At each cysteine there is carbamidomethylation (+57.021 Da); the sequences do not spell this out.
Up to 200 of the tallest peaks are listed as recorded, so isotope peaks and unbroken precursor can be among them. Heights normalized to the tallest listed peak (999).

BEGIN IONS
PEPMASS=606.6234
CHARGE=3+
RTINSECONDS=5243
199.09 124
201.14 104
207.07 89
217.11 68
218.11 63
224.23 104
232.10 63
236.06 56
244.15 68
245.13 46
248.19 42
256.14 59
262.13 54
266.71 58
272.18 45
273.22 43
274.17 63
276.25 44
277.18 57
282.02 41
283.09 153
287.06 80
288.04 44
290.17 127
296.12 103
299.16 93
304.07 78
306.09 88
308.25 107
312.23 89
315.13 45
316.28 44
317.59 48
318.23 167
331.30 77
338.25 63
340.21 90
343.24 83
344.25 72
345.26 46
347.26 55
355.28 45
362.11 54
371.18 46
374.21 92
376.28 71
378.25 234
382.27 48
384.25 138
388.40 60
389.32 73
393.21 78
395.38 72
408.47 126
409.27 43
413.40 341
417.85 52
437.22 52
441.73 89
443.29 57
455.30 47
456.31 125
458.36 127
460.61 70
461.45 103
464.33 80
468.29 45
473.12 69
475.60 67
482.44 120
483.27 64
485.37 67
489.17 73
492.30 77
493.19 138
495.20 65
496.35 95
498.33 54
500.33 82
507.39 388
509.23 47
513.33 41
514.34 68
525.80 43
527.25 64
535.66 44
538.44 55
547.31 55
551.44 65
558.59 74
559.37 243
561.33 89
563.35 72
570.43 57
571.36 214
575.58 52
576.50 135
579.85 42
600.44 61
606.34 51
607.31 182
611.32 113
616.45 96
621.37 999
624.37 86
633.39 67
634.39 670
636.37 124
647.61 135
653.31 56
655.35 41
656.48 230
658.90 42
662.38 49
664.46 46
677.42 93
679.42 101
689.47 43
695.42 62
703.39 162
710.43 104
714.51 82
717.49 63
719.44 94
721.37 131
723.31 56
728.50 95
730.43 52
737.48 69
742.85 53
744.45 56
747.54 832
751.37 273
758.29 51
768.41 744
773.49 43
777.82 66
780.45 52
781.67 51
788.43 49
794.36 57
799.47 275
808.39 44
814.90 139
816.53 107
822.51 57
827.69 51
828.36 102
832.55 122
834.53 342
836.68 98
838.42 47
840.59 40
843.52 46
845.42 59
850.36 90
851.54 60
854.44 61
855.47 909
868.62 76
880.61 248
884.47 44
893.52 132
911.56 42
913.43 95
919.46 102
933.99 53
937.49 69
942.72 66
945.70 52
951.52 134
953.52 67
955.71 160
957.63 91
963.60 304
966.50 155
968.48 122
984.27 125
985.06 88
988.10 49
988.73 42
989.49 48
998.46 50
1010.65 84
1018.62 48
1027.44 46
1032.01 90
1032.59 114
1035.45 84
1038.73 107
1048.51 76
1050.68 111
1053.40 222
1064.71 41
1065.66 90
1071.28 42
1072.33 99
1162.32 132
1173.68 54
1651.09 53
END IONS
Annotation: 621.37 (y5) | 855.47 (y7) | 747.54 (b7) | 768.41 (y6) | 634.39 (b6) | 507.39 (y4) | 834.53 (b8) | 963.60 (b9) | 751.37 (y6-NH3) | 378.25 (y3) | 656.48 (b12++) | 966.50 (y8-H2O) | 482.44 (b9++) | 1032.59 (b10-H2O) | 1050.68 (b10) | 816.53 (b8-H2O) | 308.25 (b3) | 836.68 (b15++) | 616.45 (b6-H2O) | 374.21 (b7++) | 417.85 (b8++) | 730.43 (b7-NH3)
Possible peptides: {"GIHPTQISESFNECAK": "confident"}
PTMs: only the fixed ones; Theoretical neutral mass: 1816.8414 Da; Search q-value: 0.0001; Order not shown by the fragments: G1-H3, P4-Q6, C14-A15

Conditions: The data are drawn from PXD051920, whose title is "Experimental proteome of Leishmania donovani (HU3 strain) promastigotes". Sample source (organism): Leishmania donovani. Sample conditions: strain: HU3; material: promastigote cells; time: mid-logarithmic growth phase; medium: RPMI with 10% fetal bovine serum and hemin. Protein digestion was performed with trypsin. Which instrument? LTQ Orbitrap Velos. The fragment scans are low resolution (about ±0.5 m/z).